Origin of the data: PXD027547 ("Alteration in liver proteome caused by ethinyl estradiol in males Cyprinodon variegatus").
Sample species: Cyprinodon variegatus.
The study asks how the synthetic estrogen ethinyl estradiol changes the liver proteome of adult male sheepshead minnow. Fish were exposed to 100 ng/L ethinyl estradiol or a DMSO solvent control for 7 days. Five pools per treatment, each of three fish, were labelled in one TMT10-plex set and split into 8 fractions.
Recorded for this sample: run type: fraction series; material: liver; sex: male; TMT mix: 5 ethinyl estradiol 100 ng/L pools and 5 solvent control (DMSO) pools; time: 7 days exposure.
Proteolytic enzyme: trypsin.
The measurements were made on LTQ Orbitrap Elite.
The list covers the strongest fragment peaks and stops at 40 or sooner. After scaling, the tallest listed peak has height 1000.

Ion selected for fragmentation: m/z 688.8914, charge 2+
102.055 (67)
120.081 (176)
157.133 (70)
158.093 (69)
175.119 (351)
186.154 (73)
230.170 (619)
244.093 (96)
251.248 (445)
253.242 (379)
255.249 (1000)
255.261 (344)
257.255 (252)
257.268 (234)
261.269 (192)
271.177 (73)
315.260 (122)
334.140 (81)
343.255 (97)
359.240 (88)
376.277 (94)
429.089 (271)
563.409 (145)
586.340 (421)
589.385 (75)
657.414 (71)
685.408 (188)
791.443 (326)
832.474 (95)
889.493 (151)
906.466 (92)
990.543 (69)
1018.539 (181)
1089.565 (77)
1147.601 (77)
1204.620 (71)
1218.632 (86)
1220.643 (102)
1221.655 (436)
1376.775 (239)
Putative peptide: (tmt)-LQDVFGEAIR (99%)
Mods: a TMT 6/10/11-plex tag on the N-terminus
Molecular formula: C59[13C]4H102N15[15N]O18
Precursor error: +1.4 ppm
Explained intensity: 44%
Bonds covered: 8 of 9
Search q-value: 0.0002
From protein: Arginine--tRNA ligase, cytoplasmic (A0A3Q2DE16)
Residues: 80-89
Fragment matches:
- immonium E, 102.055
- immonium F, 120.081
- y1-17, 158.093
- y1, 175.119
- intact tag, 230.170
- y2-17, 271.177
- a1, 315.260
- int. FGE, 334.140
- b1, 343.255
- y3, 359.240
- b3, 586.340
- a4, 657.414
- b4, 685.408
- y7, 791.443
- b5, 832.474
- b6, 889.493
- y8, 906.466
- a7, 990.543
- b7, 1018.539
- precursor, 1376.775